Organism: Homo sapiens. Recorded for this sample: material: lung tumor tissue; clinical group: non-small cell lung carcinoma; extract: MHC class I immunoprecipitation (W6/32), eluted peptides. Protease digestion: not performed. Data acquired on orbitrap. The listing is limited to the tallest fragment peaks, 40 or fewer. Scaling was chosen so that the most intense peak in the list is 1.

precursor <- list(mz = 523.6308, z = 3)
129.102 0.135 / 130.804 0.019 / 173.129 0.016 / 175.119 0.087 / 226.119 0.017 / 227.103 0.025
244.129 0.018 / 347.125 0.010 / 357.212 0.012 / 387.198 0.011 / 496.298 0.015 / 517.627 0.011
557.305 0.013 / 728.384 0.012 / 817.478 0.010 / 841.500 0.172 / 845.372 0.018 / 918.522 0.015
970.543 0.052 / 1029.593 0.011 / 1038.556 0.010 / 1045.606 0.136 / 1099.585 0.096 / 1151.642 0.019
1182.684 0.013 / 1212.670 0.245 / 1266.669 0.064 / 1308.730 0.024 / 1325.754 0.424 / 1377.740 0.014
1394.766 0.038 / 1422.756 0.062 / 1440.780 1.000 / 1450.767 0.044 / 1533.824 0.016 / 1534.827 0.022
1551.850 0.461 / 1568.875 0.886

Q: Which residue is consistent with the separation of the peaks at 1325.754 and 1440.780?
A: Gap: 115.026 | Match: aspartate (D) | Residue mass: 115.027

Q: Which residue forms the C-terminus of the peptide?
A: Arginine, R.

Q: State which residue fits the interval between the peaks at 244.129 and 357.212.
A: Difference 113.083, in line with leucine or isoleucine (L/I) (residue mass 113.084).

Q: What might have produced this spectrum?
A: KDILEEKRAVPDR, high, 99%

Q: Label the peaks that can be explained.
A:
175.119  y1
226.119  b2-H2O
227.103  b2-NH3
244.129  b2
357.212  b3
387.198  y3
517.627  parent-H2O³⁺
557.305  y5
728.384  b6
841.500  y7
970.543  y8
1099.585  y9
1182.684  b10
1212.670  y10
1308.730  y11-NH3
1325.754  y11
1377.740  b12-NH3
1394.766  b12
1440.780  y12
1568.875  parent

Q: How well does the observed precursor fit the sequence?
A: A theoretical m/z of 523.6300 puts the error at +1.5 ppm.

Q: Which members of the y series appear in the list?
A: y1, y3, y5, y7, y8, y9, y10, y11 and y12.

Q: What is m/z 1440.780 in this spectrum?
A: You are looking at y12 at m/z 1440.780, which corresponds to the last 12 residues (DILEEKRAVPDR), charge 1+.